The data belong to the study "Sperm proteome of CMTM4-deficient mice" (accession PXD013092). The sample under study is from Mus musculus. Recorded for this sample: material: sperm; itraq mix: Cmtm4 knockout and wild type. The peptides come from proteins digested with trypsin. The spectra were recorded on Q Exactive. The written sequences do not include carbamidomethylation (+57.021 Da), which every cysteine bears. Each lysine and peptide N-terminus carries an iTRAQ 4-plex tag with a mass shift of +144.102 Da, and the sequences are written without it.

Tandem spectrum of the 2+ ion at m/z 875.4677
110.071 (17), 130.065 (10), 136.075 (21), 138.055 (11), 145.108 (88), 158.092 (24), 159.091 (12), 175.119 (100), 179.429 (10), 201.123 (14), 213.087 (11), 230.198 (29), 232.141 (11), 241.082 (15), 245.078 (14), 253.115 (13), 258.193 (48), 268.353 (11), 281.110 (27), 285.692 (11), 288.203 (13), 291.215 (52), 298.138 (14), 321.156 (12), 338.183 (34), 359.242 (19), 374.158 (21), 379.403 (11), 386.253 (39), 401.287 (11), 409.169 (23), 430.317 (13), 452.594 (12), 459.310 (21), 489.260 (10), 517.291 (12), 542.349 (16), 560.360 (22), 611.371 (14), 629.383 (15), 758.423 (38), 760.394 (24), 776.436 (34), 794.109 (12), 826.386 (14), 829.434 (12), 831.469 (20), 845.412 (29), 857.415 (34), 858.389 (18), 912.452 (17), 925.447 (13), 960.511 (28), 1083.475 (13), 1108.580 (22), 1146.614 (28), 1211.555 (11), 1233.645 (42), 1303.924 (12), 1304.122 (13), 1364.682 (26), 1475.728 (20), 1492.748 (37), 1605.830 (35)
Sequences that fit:
1. IQMSSVESQNTLLR - 99%
Formula: C70[13C]3H128N21[15N]O25S
Precursor mass error: -0.2 ppm
Bond coverage: 9 of 13
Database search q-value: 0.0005
Source protein: TATA element modulatory factor (Tmf1, B9EKI3)
Protein positions: 824-837
Measured neutral mass: 1748.921 Da
Fragment assignments: 145.108 cleaved tag; 158.092 y1-NH3; 175.119 y1; 230.198 a1; 258.193 b1; 288.203 y2; 386.253 b2; 401.287 y3; 517.291 b3; 831.469 y7; 960.511 y8; 1146.614 y10; 1233.645 y11; 1364.682 y12; 1475.728 y13-NH3; 1492.748 y13